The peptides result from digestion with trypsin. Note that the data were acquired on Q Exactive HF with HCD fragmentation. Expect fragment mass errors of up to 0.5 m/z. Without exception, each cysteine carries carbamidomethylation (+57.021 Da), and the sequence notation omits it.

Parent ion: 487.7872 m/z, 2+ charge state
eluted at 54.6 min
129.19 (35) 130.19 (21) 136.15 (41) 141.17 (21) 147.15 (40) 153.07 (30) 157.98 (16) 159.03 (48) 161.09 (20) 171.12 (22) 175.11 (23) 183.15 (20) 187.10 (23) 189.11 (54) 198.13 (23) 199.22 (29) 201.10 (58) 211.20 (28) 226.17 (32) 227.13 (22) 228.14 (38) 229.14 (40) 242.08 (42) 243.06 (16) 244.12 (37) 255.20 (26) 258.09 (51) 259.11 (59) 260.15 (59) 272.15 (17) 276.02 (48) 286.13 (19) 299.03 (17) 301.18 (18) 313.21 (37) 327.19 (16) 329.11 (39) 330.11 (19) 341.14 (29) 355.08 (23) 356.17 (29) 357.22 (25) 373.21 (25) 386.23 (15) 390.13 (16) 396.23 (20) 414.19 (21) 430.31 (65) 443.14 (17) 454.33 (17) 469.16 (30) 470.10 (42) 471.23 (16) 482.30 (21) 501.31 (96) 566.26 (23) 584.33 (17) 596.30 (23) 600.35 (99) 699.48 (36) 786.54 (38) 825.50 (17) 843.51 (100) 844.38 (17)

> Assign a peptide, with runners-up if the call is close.
MGSVVAGLLK, 0.99

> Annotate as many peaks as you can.
y9+ (843.51), y6+ (600.35), y5+ (501.31), y4+ (430.31), y2+ (260.15), b2+ (189.11), b3-H2O+ (258.09), b3+ (276.02), y1+ (147.15), y8+ (786.54), y7+ (699.48), y1-H2O+ (129.19), y3+ (373.21), b2-H2O+ (171.12), a2+ (161.09), b7-H2O+ (584.33), y9-H2O+ (825.50), y9+ iso1 (844.38)

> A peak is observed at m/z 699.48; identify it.
The signal at m/z 699.48 corresponds to y7+, namely the last 7 residues (VVAGLLK), charge 1+.

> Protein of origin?
Complex I assembly factor ACAD9, mitochondrial (ACAD9, Q9H845), residues 307 to 316.

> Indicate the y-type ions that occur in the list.
y1, y2, y3, y4, y5, y6, y7, y8 and y9.

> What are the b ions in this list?
b2 and b3.